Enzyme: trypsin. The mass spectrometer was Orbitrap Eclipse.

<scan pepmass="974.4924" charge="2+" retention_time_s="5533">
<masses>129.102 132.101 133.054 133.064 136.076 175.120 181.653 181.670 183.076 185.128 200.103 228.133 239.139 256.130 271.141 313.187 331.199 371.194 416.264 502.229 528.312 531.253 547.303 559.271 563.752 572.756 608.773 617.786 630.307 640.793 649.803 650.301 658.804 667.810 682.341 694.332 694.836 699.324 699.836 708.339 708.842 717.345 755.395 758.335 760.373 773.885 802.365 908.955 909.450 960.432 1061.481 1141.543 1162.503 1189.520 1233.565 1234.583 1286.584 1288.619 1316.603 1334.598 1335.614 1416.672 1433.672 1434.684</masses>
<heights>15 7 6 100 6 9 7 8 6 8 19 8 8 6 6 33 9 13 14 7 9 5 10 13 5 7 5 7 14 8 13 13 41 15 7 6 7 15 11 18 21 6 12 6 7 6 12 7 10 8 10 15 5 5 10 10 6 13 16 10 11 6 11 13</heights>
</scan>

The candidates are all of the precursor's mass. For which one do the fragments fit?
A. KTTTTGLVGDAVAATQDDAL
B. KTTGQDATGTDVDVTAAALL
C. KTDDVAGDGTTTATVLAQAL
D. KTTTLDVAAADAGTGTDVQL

C, namely KTDDVAGDGTTTATVLAQAL. Matches among the b and y ions: 3 for A, 3 for B, 14 for C and 4 for D.

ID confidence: 90%
Matched peaks: 132.101 [y1]; 331.199 [y3]; 559.271 [b5]; 630.307 [b6]; 802.365 [b8]; 960.432 [b10]; 1061.481 [b11]; 1233.565 [b13]; 1334.598 [b14]; 667.810 [b14++]; 1433.672 [b15]; 717.345 [b15++]; 773.885 [b16++]; 908.955 [b19++]; 185.128 [y2-H2O]; 313.187 [y3-H2O]; 572.756 [b12-H2O++]; 608.773 [b13-NH3++]; 1316.603 [b14-H2O]; 658.804 [b14-H2O++]; 1416.672 [b15-NH3]; 708.339 [b15-H2O++]; 708.842 [b15-NH3++]; 228.133 [internal-VAG]; 271.141 [internal-AQA]; 909.450 [b19++ isotope]; 1434.684 [b15 isotope]